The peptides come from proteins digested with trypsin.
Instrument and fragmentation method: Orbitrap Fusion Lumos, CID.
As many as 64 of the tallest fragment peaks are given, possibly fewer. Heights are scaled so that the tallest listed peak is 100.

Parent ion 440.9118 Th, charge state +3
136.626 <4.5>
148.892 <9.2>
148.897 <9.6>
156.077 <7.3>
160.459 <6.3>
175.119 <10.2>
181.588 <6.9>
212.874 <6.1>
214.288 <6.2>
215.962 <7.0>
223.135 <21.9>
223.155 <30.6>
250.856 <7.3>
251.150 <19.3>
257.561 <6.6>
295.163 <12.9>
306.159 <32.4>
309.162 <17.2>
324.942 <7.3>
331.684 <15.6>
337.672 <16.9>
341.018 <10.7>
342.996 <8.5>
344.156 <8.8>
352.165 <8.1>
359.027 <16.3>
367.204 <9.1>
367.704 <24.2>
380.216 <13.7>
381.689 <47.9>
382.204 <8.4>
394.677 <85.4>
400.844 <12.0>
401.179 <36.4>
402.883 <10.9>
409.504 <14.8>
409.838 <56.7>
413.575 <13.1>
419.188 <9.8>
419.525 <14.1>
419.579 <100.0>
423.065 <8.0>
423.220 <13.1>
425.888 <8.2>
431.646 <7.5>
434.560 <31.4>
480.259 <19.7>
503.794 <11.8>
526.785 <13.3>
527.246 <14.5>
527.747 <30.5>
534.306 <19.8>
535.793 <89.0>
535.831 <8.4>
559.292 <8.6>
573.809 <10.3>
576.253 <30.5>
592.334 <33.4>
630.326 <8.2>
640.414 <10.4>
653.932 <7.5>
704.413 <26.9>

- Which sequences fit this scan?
  HITAGHGIM(+15.99)LVR (high)

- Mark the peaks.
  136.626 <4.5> [none]
148.892 <9.2> [none]
148.897 <9.6> [none]
156.077 <7.3> [none]
160.459 <6.3> [none]
175.119 <10.2> [y1]
181.588 <6.9> [none]
212.874 <6.1> [none]
214.288 <6.2> [none]
215.962 <7.0> [none]
223.135 <21.9> [none]
223.155 <30.6> [a2]
250.856 <7.3> [none]
251.150 <19.3> [b2]
257.561 <6.6> [none]
295.163 <12.9> [none]
306.159 <32.4> [none]
309.162 <17.2> [b6++]
324.942 <7.3> [none]
331.684 <15.6> [none]
337.672 <16.9> [b7++]
341.018 <10.7> [none]
342.996 <8.5> [none]
344.156 <8.8> [none]
352.165 <8.1> [none]
359.027 <16.3> [none]
367.204 <9.1> [none]
367.704 <24.2> [none]
380.216 <13.7> [none]
381.689 <47.9> [none]
382.204 <8.4> [none]
394.677 <85.4> [none]
400.844 <12.0> [none]
401.179 <36.4> [none]
402.883 <10.9> [none]
409.504 <14.8> [none]
409.838 <56.7> [none]
413.575 <13.1> [none]
419.188 <9.8> [none]
419.525 <14.1> [none]
419.579 <100.0> [prec-CH4SO+++]
423.065 <8.0> [none]
423.220 <13.1> [none]
425.888 <8.2> [none]
431.646 <7.5> [none]
434.560 <31.4> [none]
480.259 <19.7> [b5]
503.794 <11.8> [y10-CH4SO++]
526.785 <13.3> [y10-H2O++]
527.246 <14.5> [none]
527.747 <30.5> [none]
534.306 <19.8> [y4]
535.793 <89.0> [y10++]
535.831 <8.4> [none]
559.292 <8.6> [none]
573.809 <10.3> [b11++]
576.253 <30.5> [none]
592.334 <33.4> [y11++]
630.326 <8.2> [none]
640.414 <10.4> [y6-CH4SO]
653.932 <7.5> [none]
704.413 <26.9> [y6]